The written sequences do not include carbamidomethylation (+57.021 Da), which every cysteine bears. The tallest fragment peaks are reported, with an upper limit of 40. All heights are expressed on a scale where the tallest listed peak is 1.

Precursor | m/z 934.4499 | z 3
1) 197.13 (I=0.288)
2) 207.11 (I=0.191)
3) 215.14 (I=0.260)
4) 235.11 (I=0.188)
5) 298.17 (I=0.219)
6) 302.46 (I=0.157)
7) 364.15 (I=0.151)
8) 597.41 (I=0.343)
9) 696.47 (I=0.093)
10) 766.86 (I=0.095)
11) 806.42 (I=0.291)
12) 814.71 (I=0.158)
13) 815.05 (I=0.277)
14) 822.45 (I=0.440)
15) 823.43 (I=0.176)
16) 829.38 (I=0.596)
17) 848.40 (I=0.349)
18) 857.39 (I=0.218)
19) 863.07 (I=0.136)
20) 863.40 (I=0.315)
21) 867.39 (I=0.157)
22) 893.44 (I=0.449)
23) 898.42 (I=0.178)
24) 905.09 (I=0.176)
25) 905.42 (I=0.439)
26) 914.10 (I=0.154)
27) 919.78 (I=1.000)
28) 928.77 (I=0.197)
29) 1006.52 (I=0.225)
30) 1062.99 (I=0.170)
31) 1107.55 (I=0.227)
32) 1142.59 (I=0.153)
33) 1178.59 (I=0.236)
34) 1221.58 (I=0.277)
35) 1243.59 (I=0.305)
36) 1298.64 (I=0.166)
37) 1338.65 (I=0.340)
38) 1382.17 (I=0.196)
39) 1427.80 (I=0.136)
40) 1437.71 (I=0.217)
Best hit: LTTPTYGDLNHLVCATLSGVTTCLR with a potassium ion in place of a proton (+37.956 Da); the site is not settled
Probability: 0.40
Could also be: anything else, probability 0.60
Neutral mass: 2800.328 Da
Annotation:
829.38 → y22^3+
893.44 → y8
1338.65 → y12
863.40 → y23^3+ isotope
1243.59 → y22^2+
806.42 → y7
197.13 → b2-H2O
215.14 → b2
1178.59 → y11
1006.52 → y9
298.17 → b3-H2O
1437.71 → y13
928.77 → parent-NH3^3+
898.42 → b16^2+
1062.99 → y19^2+
863.07 → y23^3+

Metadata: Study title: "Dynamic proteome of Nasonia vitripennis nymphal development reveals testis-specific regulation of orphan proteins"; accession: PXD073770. The sample was sourced from Nasonia vitripennis. The digesting enzyme was trypsin. Instrument for these spectra: Q Exactive HF.